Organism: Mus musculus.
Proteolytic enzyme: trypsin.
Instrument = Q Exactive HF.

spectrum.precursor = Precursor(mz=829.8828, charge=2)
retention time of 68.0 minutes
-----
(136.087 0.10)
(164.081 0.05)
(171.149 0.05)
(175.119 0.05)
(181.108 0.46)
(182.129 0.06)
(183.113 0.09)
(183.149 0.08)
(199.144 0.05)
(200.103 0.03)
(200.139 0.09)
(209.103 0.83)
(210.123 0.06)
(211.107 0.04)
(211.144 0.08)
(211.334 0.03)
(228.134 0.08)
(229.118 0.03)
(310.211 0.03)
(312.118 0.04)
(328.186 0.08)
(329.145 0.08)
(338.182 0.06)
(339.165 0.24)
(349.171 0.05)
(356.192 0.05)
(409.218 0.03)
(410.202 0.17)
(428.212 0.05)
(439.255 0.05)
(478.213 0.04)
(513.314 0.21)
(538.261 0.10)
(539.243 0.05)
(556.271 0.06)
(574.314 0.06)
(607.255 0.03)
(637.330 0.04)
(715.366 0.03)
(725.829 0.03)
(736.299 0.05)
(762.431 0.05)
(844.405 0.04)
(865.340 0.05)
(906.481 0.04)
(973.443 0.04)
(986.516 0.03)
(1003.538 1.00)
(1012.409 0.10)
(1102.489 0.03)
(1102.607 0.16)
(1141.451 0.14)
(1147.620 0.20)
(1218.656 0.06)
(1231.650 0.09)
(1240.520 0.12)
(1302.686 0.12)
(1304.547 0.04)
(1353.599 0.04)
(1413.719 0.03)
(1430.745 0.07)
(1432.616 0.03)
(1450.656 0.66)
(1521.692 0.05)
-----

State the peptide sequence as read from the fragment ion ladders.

Precursor m/z = 829.8828, charge = 2+, neutral mass = 1657.751 Da.

y ladder (C-terminus first), start = water + proton (19.018):
y(n) 349.171: +330.153 = a gap of unknown composition
y(n) 478.213: +129.042 = E
y(n) 607.255: +129.042 = E
y(n) 736.299: +129.044 = E
y(n) 865.340: +129.041 = E
y(n) 1012.409: +147.069 = F
y(n) 1141.451: +129.042 = E
y(n) 1240.520: +99.069 = V
y(n) 1353.599: +113.079 = L/I
y(n) 1450.656: +97.057 = P
y(n) 1521.692: +71.036 = A
From: last y ion; to: whole peptide (MH+); difference: 137.07 = H

From these steps alone: HAPLVEFEEEE[330.153 Da]. I and L are not distinguished.

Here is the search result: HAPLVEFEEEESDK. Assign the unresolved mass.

The gap of 330.153 is SDK, calculated 330.154.
The peptide's calculated mass is 1657.747 Da.

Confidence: 0.99
Annotated peaks: 209.10 [b2]; 1450.66 [y12]; 181.11 [a2]; 1141.45 [y9]; 1240.52 [y10]; 1012.41 [y8]; 439.26 [internal PLVE]; 736.30 [y6]; 1521.69 [y13]; 865.34 [y7]; 349.17 [y3]; 1353.60 [y11]; 478.21 [y4]; 725.83 [y12²⁺]; 607.26 [y5]; 310.21 [internal PLV]; 715.37 [internal PLVEFE]
Looks chimeric with: QVQAEVPGSPIFVMR/2 at m/z 829.44, with 175.12 [y1]; 228.13 [b2]; 356.19 [b3]; 556.27 [b5]; 762.43 [y6]; 906.48 [y8]; 1003.54 [y9]; 1102.61 [y10]; 1231.65 [y11]; 1302.69 [y12]; 1430.75 [y13]